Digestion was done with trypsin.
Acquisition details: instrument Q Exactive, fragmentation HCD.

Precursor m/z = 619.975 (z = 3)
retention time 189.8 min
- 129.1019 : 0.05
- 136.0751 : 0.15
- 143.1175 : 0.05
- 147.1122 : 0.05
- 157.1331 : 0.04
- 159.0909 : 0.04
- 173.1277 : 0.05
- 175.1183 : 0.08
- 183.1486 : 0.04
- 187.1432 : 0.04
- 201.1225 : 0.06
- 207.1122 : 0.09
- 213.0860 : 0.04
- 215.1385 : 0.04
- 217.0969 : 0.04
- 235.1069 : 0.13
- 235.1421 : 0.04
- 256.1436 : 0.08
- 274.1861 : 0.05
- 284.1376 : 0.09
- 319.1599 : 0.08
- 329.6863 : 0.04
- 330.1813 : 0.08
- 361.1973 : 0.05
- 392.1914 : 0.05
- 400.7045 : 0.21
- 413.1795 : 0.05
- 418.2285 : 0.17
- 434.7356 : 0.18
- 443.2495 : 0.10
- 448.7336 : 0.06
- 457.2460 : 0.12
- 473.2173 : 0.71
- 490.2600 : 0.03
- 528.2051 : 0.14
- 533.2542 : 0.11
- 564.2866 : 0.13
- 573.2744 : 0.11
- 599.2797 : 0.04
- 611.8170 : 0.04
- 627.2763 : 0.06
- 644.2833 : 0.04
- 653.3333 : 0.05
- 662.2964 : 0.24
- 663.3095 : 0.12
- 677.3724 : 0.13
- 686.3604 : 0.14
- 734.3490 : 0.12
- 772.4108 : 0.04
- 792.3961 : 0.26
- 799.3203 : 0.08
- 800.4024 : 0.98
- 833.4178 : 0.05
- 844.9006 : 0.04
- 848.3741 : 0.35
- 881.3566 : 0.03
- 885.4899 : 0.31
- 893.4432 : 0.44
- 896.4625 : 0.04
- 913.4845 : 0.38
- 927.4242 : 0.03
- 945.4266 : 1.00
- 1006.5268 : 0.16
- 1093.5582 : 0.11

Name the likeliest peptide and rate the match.
FGRPDLNLPWEDVGDK
Chance of being right: 0.99
Next best: none found

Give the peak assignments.
- y1, 147.1122
- y3, 319.1599
- y4, 418.2285
- y5, 533.2542
- y6, 662.2964
- y7, 848.3741
- y8, 945.4266
- y8²⁺, 473.2173
- b3, 361.1973
- b5, 573.2744
- b6, 686.3604
- b7, 800.4024
- b7²⁺, 400.7045
- b8, 913.4845
- b8²⁺, 457.2460
- y1-H2O, 129.1019
- y6-H2O, 644.2833
- y8-H2O, 927.4242
- b7-NH3²⁺, 392.1914
- b8-NH3, 896.4625
- b8-NH3²⁺, 448.7336
- a7, 772.4108
- a8, 885.4899
- PD internal, 213.0860
- PW-CO internal, 256.1436
- PW internal, 284.1376
- PWE internal, 413.1795
- PWED internal, 528.2051
- PWEDV internal, 627.2763
- imm W, 159.0909

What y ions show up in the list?
y1, y3, y4, y5, y6, y7 and y8.

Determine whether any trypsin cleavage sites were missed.
Count: 0.

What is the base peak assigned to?
m/z 945.4266 represents y8, namely the last 8 residues (PWEDVGDK), charge 1+.